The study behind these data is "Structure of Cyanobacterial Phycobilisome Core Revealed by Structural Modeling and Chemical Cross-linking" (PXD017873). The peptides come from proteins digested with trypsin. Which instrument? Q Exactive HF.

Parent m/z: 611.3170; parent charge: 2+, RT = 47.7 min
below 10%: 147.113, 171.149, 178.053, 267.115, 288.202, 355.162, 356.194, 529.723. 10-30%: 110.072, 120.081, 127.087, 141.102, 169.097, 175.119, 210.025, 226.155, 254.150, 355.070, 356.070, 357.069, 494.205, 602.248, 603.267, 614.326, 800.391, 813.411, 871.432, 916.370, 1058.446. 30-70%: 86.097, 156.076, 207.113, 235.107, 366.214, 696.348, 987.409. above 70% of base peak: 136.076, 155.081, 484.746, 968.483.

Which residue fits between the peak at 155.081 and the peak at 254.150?
The spacing of 99.069 matches valine (V), whose residue mass is 99.068.

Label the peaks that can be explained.
156.076 = y1 +H; 366.214 = y3 +PI; 614.326 = y5 +TF; 800.391 = y7 +GE; 871.432 = y8 +A; 968.483 = y9 +P; 484.746 = y9^2; 155.081 = b2 +GP; 254.150 = b3 +V; 127.087 = a2; 226.155 = a3; 141.102 = internal PA-28; 169.097 = internal PA; 355.162 = internal PAGE; 86.097 = imm. L/I; 110.072 = imm. H; 120.081 = imm. F

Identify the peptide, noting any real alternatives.
GPVPAGETFPIH
Confidence: 0.99
Alternative assignments: none found

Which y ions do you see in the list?
y1, y3, y5, y7, y8 and y9.

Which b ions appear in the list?
b2 and b3.

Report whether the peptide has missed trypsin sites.
Zero.